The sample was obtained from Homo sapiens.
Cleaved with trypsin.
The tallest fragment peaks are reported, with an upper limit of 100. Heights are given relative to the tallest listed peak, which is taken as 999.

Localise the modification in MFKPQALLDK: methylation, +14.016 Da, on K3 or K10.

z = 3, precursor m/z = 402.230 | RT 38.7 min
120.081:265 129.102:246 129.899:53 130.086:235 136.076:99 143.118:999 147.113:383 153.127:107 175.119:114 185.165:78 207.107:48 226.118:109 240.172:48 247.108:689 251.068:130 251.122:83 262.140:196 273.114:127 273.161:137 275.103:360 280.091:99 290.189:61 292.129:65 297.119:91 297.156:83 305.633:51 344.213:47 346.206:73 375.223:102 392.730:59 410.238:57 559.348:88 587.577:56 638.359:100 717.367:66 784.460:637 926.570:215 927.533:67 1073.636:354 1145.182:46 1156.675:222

y1 at 147.113, y2 at 262.140 and y7 at 784.460 can be explained by K3 but not by K10. The site is K3, that is, MFK(+14.02)PQALLDK.

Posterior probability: 90%
What each peak is: 120.081 -> imm. F, 129.102 -> y1-H2O, 130.086 -> y1-NH3, 147.113 -> y1, 251.122 -> a2, 262.140 -> y2, 297.156 -> int(PQA), 375.223 -> y3, 392.730 -> y7^2, 410.238 -> int(PQAL), 559.348 -> y5, 717.367 -> b6, 784.460 -> y7, 926.570 -> y8, 1073.636 -> y9